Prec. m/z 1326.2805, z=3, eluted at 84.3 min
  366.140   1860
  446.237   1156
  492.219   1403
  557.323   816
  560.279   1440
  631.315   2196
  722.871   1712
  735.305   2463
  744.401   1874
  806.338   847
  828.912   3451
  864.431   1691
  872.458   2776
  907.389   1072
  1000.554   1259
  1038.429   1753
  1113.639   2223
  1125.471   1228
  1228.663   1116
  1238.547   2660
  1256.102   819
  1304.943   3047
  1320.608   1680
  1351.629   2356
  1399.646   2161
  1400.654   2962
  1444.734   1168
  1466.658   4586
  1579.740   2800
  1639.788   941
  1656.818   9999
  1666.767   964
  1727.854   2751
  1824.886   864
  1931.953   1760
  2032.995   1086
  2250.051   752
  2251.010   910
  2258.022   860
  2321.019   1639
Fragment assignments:
mz,ion
446.24,y4
560.28,y5
631.32,y6
744.40,y7
872.46,y8
1000.55,y9
1113.64,y10
557.32,y10^2+
1228.66,y11
1444.73,y13
722.87,y13^2+
1656.82,y15
828.91,y15^2+
1727.85,y16
864.43,y16^2+
1931.95,y18
2033.00,y19
1256.10,y23^2+
492.22,b4
735.31,b6
806.34,b7
907.39,b8
1038.43,b9
1125.47,b10
1238.55,b11
1351.63,b12
1466.66,b13
1579.74,b14
1666.77,b15
2321.02,b21
1639.79,y15-17
1304.94,precursor-64^3+
1320.61,precursor-17^3+
Peptide call: YRGDQDATMSILDISMM[Oxidation]TGFAPDTDDLKQLANGVDR - low; YRGDQDATMSILDISM[Oxidation]MTGFAPDTDDLKQLANGVDR - low
From protein: Complement C3 (C3, P01024)
Location: 1392-1427
Protein's organism: Homo sapiens

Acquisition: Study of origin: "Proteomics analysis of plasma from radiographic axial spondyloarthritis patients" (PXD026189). Sample: Homo sapiens. Sample conditions: material: depleted plasma; time: baseline; treatment: none (pre-treatment); clinical group: axial spondyloarthritis, non-responder. The protease here was trypsin. The peptides were measured on Q Exactive HF.